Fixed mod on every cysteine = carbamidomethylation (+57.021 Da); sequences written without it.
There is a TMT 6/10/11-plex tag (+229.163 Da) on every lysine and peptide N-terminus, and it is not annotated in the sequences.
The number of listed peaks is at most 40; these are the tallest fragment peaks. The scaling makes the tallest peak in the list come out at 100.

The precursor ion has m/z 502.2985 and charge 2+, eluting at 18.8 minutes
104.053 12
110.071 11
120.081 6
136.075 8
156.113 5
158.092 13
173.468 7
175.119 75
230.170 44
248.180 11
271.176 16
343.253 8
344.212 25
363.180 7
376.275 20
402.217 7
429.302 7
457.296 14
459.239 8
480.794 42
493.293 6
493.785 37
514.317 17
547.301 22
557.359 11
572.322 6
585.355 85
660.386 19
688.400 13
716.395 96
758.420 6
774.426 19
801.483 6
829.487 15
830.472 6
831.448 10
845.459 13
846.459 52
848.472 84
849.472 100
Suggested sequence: GVGAAMIR
Conf.: 0.80
Next best: GVAGAMIR - 0.15
Two adjacent residues could be the other way round.
Ions assigned (top candidate):
104.053 12 imm. M
110.071 11 ?
120.081 6 ?
136.075 8 ?
156.113 5 ?
158.092 13 y1-NH3+
173.468 7 ?
175.119 75 y1+
230.170 44 whole tag
248.180 11 ?
271.176 16 y2-NH3+
343.253 8 ?
344.212 25 ?
363.180 7 ?
376.275 20 ?
402.217 7 y3-NH3+
429.302 7 ?
457.296 14 ?
459.239 8 ?
480.794 42 ?
493.293 6 p-H2O++
493.785 37 p-NH3++
514.317 17 b4+
547.301 22 ?
557.359 11 a5+
572.322 6 ?
585.355 85 b5+
660.386 19 ?
688.400 13 a6+
716.395 96 b6+
758.420 6 ?
774.426 19 ?
801.483 6 ?
829.487 15 ?
830.472 6 ?
831.448 10 ?
845.459 13 ?
846.459 52 ?
848.472 84 ?
849.472 100 ?

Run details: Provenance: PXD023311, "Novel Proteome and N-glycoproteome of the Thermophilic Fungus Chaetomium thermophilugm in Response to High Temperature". Taxon: Thermochaetoides thermophila. Recorded for this sample: strain: CGMCC 3.17990; material: mycelium; medium: CCM medium; time: 3 days growth; temperature: 30, 50 and 55 °C mixed in one TMT set; fraction: 10. Digestion of the proteins employed trypsin. Mass spectrometer: Q Exactive Plus. Fragmentation method: HCD.